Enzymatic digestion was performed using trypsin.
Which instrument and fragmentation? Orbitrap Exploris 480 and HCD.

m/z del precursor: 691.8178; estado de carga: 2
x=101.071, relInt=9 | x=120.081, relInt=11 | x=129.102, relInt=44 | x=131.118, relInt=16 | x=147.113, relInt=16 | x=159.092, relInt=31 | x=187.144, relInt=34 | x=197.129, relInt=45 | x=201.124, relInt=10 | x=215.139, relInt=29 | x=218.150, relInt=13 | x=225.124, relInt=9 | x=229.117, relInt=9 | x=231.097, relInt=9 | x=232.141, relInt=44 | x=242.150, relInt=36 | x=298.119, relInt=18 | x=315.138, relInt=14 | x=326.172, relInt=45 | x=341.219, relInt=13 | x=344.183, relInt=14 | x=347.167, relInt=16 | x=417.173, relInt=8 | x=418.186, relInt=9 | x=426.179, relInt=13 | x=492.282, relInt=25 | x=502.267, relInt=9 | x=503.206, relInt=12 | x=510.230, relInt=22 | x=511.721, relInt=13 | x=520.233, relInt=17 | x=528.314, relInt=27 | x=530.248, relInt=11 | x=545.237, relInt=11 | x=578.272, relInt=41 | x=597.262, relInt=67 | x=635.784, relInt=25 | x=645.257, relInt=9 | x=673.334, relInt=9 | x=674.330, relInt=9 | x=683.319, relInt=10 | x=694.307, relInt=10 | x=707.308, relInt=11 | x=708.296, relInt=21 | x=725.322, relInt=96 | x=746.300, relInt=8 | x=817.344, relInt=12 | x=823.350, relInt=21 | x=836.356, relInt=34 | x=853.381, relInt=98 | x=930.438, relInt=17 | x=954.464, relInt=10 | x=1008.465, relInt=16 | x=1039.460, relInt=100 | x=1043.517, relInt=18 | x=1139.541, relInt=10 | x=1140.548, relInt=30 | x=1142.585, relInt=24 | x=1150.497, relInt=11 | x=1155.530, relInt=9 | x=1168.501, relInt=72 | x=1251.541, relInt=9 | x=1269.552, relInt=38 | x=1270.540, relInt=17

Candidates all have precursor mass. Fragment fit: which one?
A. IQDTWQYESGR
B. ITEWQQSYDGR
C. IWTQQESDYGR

Option B.

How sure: fairly confident, 90%
Peak annotations: immonium Q 101.071, immonium W 159.092, a2 187.144, b2-H2O 197.129, b2 215.139, internal TE 231.097, y2 232.141, b3-H2O 326.172, b3 344.183, y3 347.167, y7-H2O 2+ 418.186, y4 510.230, y8-NH3 2+ 511.721, y8 2+ 520.233, internal TEWQ 545.237, y5 597.262, y6-H2O 707.308, y6-NH3 708.296, y6 725.322, y7-NH3 836.356, y7 853.381, y8 1039.460, y9-H2O 1150.497, y9 1168.501, y10-H2O 1251.541, y10 1269.552